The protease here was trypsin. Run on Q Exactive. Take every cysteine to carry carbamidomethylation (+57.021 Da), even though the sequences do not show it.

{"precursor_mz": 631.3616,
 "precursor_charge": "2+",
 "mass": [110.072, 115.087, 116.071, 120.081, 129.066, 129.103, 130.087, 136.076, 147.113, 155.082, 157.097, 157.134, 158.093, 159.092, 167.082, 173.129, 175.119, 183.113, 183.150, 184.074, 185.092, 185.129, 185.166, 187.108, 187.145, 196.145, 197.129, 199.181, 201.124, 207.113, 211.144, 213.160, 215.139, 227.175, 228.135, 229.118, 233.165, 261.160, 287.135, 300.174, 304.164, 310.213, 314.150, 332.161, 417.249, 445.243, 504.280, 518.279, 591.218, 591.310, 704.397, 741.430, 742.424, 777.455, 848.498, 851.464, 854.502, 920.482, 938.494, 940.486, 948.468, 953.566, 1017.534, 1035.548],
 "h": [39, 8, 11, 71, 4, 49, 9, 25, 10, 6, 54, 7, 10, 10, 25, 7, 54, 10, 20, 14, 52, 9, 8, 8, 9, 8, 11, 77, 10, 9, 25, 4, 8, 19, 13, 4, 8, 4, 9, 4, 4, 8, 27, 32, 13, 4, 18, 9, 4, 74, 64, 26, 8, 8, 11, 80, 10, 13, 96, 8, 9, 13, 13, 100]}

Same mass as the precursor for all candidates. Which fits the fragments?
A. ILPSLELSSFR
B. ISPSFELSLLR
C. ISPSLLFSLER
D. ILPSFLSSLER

ILPSFLSSLER, candidate D. The b and y ions that match come to 6 for A, 2 for B, 5 for C and 11 for D.

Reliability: 0.99
Fragment matches: 1035.548 = y9 | 938.494 = y8 | 851.464 = y7 | 199.181 = a2 | 591.310 = y5 | 120.081 = immonium F | 704.397 = y6 | 175.119 = y1 | 157.097 = PS-CO internal | 185.092 = PS internal | 332.161 = PSF internal | 314.150 = PSF-H2O internal | 211.144 = LP internal | 167.082 = PS-H2O internal | 183.150 = LP-CO internal | 227.175 = b2 | 504.280 = y4 | 417.249 = y3 | 1017.534 = y9-H2O | 920.482 = y8-H2O | 201.124 = LS internal | 183.113 = LS-H2O internal | 158.093 = y1-NH3 | 518.279 = y9^2 | 287.135 = y2-NH3 | 233.165 = FL-CO internal | 173.129 = LS-CO internal | 261.160 = FL internal | 304.164 = y2 | 445.243 = LPSF internal